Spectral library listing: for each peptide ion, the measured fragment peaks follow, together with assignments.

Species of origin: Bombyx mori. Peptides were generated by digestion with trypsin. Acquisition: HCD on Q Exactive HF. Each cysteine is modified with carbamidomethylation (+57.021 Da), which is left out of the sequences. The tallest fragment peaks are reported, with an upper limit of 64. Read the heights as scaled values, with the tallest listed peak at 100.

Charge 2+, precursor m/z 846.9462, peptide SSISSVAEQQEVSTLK
120.081[5%] 126.055[8%] 127.039[5%] 129.066[4%] 129.103[13%](y1-H2O) 130.087[7%](y1-NH3) 136.076[8%] 138.055[13%]
147.077[5%](a2) 147.113[16%](y1) 168.066[4%] 173.129[5%](int. SI-CO) 175.072[9%](b2) 175.119[6%] 186.076[4%] 201.124[10%](int. SI)
204.087[9%] 256.130[9%] 260.198[7%](y2) 270.146[29%](b3-H2O) 288.156[10%](b3) 327.167[4%] 345.178[4%](int. SSVA) 357.178[10%](b4-H2O)
361.246[9%](y3) 369.142[5%] 375.189[11%](b4) 408.189[4%] 412.184[4%] 426.199[11%] 438.235[4%] 444.210[9%](b5-H2O)
448.278[32%](y4) 507.258[4%] 525.268[12%] 543.279[16%](b6-H2O) 547.346[12%](y5) 561.290[7%](b6) 614.322[5%](b7-H2O) 632.328[5%](b7)
658.390[4%] 676.390[12%](y6) 685.315[4%] 703.365[7%](y13++) 743.357[4%](b8-H2O) 759.906[4%](y14++) 804.449[16%](y7) 828.931[4%]
837.933[7%](prec-H2O++) 915.484[7%](y8-NH3) 932.508[23%](y8) 989.986[4%] 1043.543[4%](y9-H2O) 1061.551[42%](y9) 1114.583[4%](y10-H2O) 1115.567[5%](y10-NH3)
1132.588[100%](y10) 1135.487[5%] 1146.533[4%](b11) 1231.657[23%](y11) 1235.568[4%] 1245.600[7%](b12) 1318.688[24%](y12) 1405.720[28%](y13)
Confidence: almost certain, 99%

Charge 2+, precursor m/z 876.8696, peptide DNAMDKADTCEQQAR
126.055[22%] 127.039[9%] 129.102[28%] 136.076[5%] 138.055[33%] 144.066[13%] 145.050[6%] 158.092[5%](y1-NH3)
163.060[5%] 168.066[12%] 171.076[5%] 175.119[18%](y1) 185.056[4%] 186.076[24%] 204.087[41%] 212.067[5%](b2-H2O)
213.051[4%](b2-NH3) 226.119[9%] 230.077[58%](b2) 244.129[10%](int. DK) 246.156[7%](y2) 301.115[61%](b3) 339.130[10%] 366.140[6%]
374.215[7%](y3) 432.155[5%](b4) 502.275[13%](y4) 547.182[6%](b5) 603.781[22%](y10++) 617.300[7%] 631.320[7%](y5) 661.295[12%](y11++)
716.327[5%] 726.814[13%](y12++) 728.303[6%](b7-H2O) 746.314[11%](b7) 747.739[5%] 762.334[14%](y13++) 788.381[8%] 791.346[18%](y6)
791.591[9%] 812.564[5%] 819.354[21%](y14++) 836.394[4%] 861.339[10%](b8) 867.862[16%](prec-H2O++) 868.357[25%](prec-NH3++) 874.398[8%]
892.395[48%](y7) 895.415[5%] 895.916[13%] 954.768[5%] 968.944[9%] 987.428[7%] 997.452[6%] 1007.422[64%](y8)
1060.450[4%](y9-H2O) 1078.459[100%](y9) 1183.570[10%] 1206.554[31%](y10) 1304.560[4%](y11-NH3) 1321.583[47%](y11) 1386.646[10%] 1452.622[15%](y12)
Confidence: almost certain, 99%